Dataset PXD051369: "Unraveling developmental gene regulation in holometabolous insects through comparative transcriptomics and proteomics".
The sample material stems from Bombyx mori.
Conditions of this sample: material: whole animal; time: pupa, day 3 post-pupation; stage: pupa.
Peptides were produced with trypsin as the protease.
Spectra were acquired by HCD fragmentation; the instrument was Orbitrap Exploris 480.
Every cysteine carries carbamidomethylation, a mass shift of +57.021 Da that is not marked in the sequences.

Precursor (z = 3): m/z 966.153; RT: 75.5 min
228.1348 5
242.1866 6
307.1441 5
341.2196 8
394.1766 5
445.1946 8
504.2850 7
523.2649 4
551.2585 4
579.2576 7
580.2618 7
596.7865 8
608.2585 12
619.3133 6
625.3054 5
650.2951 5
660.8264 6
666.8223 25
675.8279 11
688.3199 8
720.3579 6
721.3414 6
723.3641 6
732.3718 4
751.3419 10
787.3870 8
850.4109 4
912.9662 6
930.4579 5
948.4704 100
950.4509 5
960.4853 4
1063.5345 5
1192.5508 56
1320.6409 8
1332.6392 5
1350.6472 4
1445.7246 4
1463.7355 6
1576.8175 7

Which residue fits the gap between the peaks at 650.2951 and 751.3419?
Observed difference: 101.0468. Matching residue: threonine (T). Residue mass: 101.0477.

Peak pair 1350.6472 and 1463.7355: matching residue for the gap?
Delta = 113.0883; match: leucine or isoleucine (L/I) (residue mass 113.0841).

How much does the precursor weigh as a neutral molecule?
With 1.00728 as the proton mass, (m/z − 1.00728) × 3 = 2895.437 Da.

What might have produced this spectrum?
ALNDHHVYLEGTLLKPNMVTAGQSCK
Estimated probability: 99%

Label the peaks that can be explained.
int LN: 228.1348
int LK: 242.1866
y2: 307.1441
y3: 394.1766
b9-H2O^2: 523.2649
b5: 551.2585
y5: 579.2576
b10^2: 596.7865
b11^2: 625.3054
y6: 650.2951
y12^2: 660.8264
b12-H2O^2: 666.8223
b12^2: 675.8279
b6: 688.3199
b13-H2O^2: 723.3641
b13^2: 732.3718
y7: 751.3419
b7: 787.3870
y8: 850.4109
b8: 950.4509
precursor-NH3^3: 960.4853
b9: 1063.5345
y12: 1320.6409
b12-H2O: 1332.6392
b12: 1350.6472
b13-H2O: 1445.7246
b13: 1463.7355
b14: 1576.8175

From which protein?
Fructose-bisphosphate aldolase (778467, A0A8R2DMD5), residues 244 to 269; it is shared, with other genes numbering 1.

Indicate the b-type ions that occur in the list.
b5, b6, b7, b8, b9, b10, b11, b12, b13 and b14.

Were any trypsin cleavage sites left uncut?
Missed sites: 0.

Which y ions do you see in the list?
y2, y3, y5, y6, y7, y8 and y12.